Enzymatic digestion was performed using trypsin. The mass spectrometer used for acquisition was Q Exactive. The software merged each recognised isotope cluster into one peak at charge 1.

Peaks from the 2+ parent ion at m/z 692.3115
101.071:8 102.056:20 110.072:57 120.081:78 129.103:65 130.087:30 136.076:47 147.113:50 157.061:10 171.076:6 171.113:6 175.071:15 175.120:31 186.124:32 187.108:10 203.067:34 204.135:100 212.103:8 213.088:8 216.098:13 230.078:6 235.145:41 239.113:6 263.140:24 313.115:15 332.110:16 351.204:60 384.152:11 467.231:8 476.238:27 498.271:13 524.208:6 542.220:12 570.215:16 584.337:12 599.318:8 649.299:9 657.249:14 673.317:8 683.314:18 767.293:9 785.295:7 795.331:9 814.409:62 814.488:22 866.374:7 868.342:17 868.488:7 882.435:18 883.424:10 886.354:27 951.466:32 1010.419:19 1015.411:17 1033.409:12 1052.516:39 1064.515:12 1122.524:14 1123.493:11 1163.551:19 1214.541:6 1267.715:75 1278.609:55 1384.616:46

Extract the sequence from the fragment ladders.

The neutral mass of the precursor (m/z 692.3115, 2+) is 1382.608 Da.

For the y series, read from the C-terminus and start from water plus a proton (19.018):
y1 147.113: +128.095 = K
y2 204.135: +57.022 = G
y3 351.204: +147.069 = F
y4 498.271: +147.067 = F
y5 599.318: +101.047 = T
y7 814.409: +215.091 = a gap, perhaps N + T, or Q + S
y8 951.466: +137.057 = H
y9 1052.516: +101.050 = T
From the end of the y ladder to the whole peptide (MH+): 331.10 = a gap, left open

Reading the b ions from the N-terminus, with a proton (1.007) as the start:
b2 203.067: +202.060 = a gap, perhaps A + M, or D + S
b3 332.110: +129.043 = E
b5 570.215: +238.105 = a gap, perhaps H + T
b6 657.249: +87.034 = S
b8 886.354: +229.105 = a gap, perhaps Q + T

Given the precursor mass, the b ion at 657.249 and the y ion at 599.318 break bonds that are 128.06 apart: Q

Sequence with mass gaps: [202.060 Da]ETHSQTFFGK.

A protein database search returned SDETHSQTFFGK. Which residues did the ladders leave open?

SD weighs 202.059, for the gap of 202.060.
The whole peptide comes to 1382.610 Da, against 1382.608 measured.

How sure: firm, 99%
Peak assignments:
y2 204.135
immonium F 120.081
y1-H2O 129.103
y7 814.409
y3 351.204
immonium H 110.072
y1 147.113
y9 1052.516
b2 203.067
y8 951.466
y2-H2O 186.124
y1-NH3 130.087
y8++ 476.238
b8 886.354
immonium E 102.056
y10-H2O 1163.551
precursor-H2O++ 683.314
b8-H2O 868.342
b9-H2O 1015.411
b5 570.215
b3 332.110
a2 175.071
b6 657.249
internal-SQ 216.098
y4 498.271
a5 542.220
b7-H2O++ 384.152
y2-NH3 187.108
b7-H2O 767.293
y8-H2O++ 467.231
immonium Q 101.071
y5 599.318
internal-TH 239.113